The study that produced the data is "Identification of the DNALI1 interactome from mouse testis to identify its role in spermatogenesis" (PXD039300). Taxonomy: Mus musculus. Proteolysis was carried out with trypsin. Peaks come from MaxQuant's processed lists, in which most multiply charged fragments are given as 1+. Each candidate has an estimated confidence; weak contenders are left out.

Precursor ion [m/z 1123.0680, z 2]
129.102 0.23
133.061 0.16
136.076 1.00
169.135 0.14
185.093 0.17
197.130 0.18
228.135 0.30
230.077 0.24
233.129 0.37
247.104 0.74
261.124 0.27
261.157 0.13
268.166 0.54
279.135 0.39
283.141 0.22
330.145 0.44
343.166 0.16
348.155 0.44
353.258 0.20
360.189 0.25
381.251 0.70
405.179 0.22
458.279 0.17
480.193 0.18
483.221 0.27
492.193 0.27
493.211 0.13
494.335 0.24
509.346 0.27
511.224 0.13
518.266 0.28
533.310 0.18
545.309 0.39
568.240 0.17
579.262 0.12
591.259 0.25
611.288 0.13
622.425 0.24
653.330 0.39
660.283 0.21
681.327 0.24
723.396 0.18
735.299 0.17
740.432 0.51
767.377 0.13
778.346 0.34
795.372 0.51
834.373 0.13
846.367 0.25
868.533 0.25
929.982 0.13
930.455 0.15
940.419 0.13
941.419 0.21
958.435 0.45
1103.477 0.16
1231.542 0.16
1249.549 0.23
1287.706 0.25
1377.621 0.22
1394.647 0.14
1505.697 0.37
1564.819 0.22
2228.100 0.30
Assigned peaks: y1 = 133.06, y2 = 247.10, y3 = 360.19, y7 = 740.43, y8 = 868.53, y11 = 1287.71, y13 = 1564.82, b2 = 261.12, b3 = 348.16, b4 = 511.22, b5 = 568.24, b6 = 681.33, b7 = 795.37, b8 = 958.44, b10 = 1249.55, b11 = 1377.62, b12 = 1505.70, y2-17 = 230.08, y3-17 = 343.17, y7-17 = 723.40, b3-18 = 330.15, b4-18 = 493.21, b7-17 = 778.35, b8-18 = 940.42, b8-17 = 941.42, b9-18 = 1103.48, b10-18 = 1231.54, a2 = 233.13, a6 = 653.33, a7 = 767.38, internal-PV-28 = 169.14, internal-PS = 185.09, internal-PV = 197.13, internal-LN = 228.14, internal-PVA = 268.17, internal-PVAL = 381.25, internal-PSYG = 405.18, internal-PVALI = 494.34, internal-PSYGL = 518.27, imm Y = 136.08
Candidates:
1) YPSYGLNYYQQKPVALINN 95%
Chemical formula: C105H153N25O30
Theoretical neutral mass: 2244.1215 Da
Precursor error: -0.0 ppm
Explained intensity: 71%
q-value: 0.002
Protein: Kappa-casein (CSN3, P02668)
Species: Bos taurus
Precursor neutral mass: 2244.121 Da